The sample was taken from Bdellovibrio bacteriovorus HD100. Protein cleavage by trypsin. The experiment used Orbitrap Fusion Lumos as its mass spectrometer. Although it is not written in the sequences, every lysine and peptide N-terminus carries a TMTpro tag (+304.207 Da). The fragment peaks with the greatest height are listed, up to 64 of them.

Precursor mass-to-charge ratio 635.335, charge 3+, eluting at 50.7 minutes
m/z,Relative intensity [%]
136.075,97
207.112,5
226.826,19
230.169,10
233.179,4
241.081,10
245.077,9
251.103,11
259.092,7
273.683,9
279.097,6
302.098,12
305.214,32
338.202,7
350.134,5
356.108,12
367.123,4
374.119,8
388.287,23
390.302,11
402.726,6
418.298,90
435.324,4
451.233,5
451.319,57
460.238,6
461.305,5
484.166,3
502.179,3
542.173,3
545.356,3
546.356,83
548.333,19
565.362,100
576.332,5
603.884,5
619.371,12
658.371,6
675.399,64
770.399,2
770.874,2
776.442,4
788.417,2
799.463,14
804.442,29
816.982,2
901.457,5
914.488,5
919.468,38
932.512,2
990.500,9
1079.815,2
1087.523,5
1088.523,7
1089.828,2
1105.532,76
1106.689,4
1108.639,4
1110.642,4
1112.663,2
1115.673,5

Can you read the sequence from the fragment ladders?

The precursor has m/z 635.335 and charge 3+, which gives a neutral mass of 1902.983 Da.

Start at 19.018 (water plus a proton) and follow the y series from the C-terminus:
y1 451.319: +432.301 = K(+304.21)
y2 565.362: +114.043 = N
y4 799.463: +234.101 = a gap that could be A + Y, or F + S, or H + P
y5 914.488: +115.025 = D
From: last y ion; to: whole peptide (MH+); difference: 989.50 = a gap, not read here

Reading the b ions from the N-terminus, with a proton (1.007) as the start:
b1 418.298: +417.291 = L/I with the terminal +304.21
b2 546.356: +128.058 = Q
b3 675.399: +129.043 = E
b4 804.442: +129.043 = E
b5 919.468: +115.026 = D
b6 990.500: +71.032 = A
b7 1105.532: +115.032 = D

From these steps alone: LQEEDAD(234.101 Da)NK. Read L as L or I.

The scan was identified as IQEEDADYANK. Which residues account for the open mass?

The gap of 234.101 is YA, calculated 234.100.
Its calculated mass is 1902.982 Da, and the precursor gives 1902.983.

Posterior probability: 0.99
Ion assignments: 451.32 (y1) | 565.36 (y2) | 799.46 (y4) | 914.49 (y5) | 418.30 (b1) | 546.36 (b2) | 675.40 (b3) | 804.44 (b4) | 919.47 (b5) | 990.50 (b6) | 1105.53 (b7) | 548.33 (y2-NH3) | 619.37 (y3-NH3) | 658.37 (b3-NH3) | 901.46 (b5-H2O) | 1087.52 (b7-H2O) | 390.30 (a1) | 776.44 (a4) | 241.08 (internal EE-H2O) | 245.08 (internal ED) | 251.10 (internal DY-CO) | 259.09 (internal EE) | 279.10 (internal DY) | 302.10 (internal DAD) | 350.13 (internal ADY) | 356.11 (internal EED-H2O) | 374.12 (internal EED) | 502.18 (internal QEED) | 136.08 (imm Y) | 305.21 (intact tag) | 1088.52 (b7-H2O iso1)